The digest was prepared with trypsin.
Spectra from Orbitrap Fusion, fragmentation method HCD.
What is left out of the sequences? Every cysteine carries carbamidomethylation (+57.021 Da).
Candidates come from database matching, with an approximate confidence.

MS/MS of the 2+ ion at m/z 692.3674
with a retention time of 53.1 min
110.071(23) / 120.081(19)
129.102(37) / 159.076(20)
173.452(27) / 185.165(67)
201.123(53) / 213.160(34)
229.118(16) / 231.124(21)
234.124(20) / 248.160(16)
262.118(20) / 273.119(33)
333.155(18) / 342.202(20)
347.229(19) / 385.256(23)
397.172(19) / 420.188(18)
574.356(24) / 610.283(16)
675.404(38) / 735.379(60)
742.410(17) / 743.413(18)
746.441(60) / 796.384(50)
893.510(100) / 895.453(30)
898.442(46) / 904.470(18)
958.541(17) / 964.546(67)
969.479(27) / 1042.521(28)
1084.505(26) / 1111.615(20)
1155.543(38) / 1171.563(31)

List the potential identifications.
SANFAFATGGIVTK
Assignment confidence: firm

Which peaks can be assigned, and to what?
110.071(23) ? / 120.081(19) imm(F)
129.102(37) y1-H2O / 159.076(20) b2
173.452(27) ? / 185.165(67) ?
201.123(53) ? / 213.160(34) ?
229.118(16) ? / 231.124(21) ?
234.124(20) ? / 248.160(16) y2
262.118(20) ? / 273.119(33) b3
333.155(18) ANF internal / 342.202(20) ?
347.229(19) y3 / 385.256(23) ?
397.172(19) ? / 420.188(18) b4
574.356(24) y6 / 610.283(16) ?
675.404(38) y7 / 735.379(60) ?
742.410(17) ? / 743.413(18) ?
746.441(60) y8 / 796.384(50) ?
893.510(100) y9 / 895.453(30) ?
898.442(46) ? / 904.470(18) ?
958.541(17) ? / 964.546(67) y10
969.479(27) ? / 1042.521(28) ?
1084.505(26) ? / 1111.615(20) y11
1155.543(38) ? / 1171.563(31) ?
Probable co-eluting peptide: EVADAYGLENFR/2 at m/z 692.33, with 229.118 = b2; 735.379 = y6; 898.442 = y7; 969.479 = y8; 1084.505 = y9; 1155.543 = y10